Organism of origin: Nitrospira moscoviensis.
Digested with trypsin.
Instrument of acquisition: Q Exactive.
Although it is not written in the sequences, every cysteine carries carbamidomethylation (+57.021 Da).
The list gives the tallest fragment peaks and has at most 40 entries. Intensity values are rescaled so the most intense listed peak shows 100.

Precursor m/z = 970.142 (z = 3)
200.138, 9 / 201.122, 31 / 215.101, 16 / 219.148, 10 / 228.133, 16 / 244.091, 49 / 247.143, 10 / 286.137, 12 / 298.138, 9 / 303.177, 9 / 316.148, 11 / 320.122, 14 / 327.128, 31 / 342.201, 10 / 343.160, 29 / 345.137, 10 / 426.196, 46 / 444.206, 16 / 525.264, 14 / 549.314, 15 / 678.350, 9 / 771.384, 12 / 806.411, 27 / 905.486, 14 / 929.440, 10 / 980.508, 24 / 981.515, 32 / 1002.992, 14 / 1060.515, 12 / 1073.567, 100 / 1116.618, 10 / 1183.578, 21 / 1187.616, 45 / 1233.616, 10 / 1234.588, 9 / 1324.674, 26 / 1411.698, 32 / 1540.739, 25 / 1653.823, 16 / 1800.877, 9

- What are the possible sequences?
  TVDGAVFVDGFFLESHNPAVQEFVQR (confidence 0.99)

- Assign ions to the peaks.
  {"y2": 303.177, "y4": 549.314, "y5": 678.350, "y6": 806.411, "y7": 905.486, "y9": 1073.567, "y10": 1187.616, "y11": 1324.674, "y12": 1411.698, "y13": 1540.739, "y14": 1653.823, "y15": 1800.877, "y17^2": 1002.992, "y18^2": 1060.515, "y20^2": 1183.578, "b2": 201.122, "b3": 316.148, "b5": 444.206, "b3-H2O": 298.138, "b5-H2O": 426.196, "b6-H2O": 525.264, "VQ-CO internal": 200.138, "VD internal": 215.101, "VF-CO internal": 219.148, "VQ internal": 228.133, "DGA internal": 244.091, "VF internal": 247.143, "DGF internal": 320.122, "VDGA internal": 343.160}

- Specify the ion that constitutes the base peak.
  The ion y9 gives the peak at m/z 1073.567; it corresponds to the last 9 residues (PAVQEFVQR), charge 1+.

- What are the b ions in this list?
  b2, b3 and b5.

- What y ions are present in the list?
  y2, y4, y5, y6, y7, y9, y10, y11, y12, y13, y14, y15, y17, y18 and y20.

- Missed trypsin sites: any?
  The peptide contains none.